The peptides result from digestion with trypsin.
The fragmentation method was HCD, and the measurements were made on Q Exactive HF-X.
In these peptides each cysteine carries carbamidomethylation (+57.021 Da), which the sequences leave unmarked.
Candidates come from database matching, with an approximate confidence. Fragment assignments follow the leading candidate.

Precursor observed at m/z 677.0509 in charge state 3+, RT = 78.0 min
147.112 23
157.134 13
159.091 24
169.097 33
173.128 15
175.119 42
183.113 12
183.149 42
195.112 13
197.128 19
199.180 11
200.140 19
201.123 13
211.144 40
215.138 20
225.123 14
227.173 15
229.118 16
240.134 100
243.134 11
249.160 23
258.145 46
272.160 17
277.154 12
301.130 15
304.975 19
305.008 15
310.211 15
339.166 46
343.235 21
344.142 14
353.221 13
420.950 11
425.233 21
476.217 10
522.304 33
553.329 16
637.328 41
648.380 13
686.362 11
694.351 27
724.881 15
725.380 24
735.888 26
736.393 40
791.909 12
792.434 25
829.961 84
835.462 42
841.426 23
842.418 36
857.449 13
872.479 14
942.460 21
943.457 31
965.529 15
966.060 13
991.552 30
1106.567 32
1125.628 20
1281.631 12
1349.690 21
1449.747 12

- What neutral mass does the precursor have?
  (m/z − 1.00728) × 3 = 2028.131 Da.

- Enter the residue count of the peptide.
  Residue count: 19.

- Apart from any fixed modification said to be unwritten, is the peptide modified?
  Nope.

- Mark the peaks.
  - 240.134: b3-H2O
- 829.961: y15²⁺
- 258.145: b3
- 835.462: y7
- 175.119: y1
- 637.328: y5
- 736.393: y6
- 522.304: y4
- 169.097: b2-H2O
- 1106.567: y10
- 991.552: y9
- 725.380: y13²⁺ isotope
- 1349.690: y12
- 272.160: SAL internal
- 553.329: PIVDK internal
- 965.529: y18²⁺
- 724.881: y13²⁺
- 310.211: PIV internal
- 353.221: b4-H2O

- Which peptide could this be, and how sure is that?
  VSALPIVDKDGVVVDIYAR, probability 99%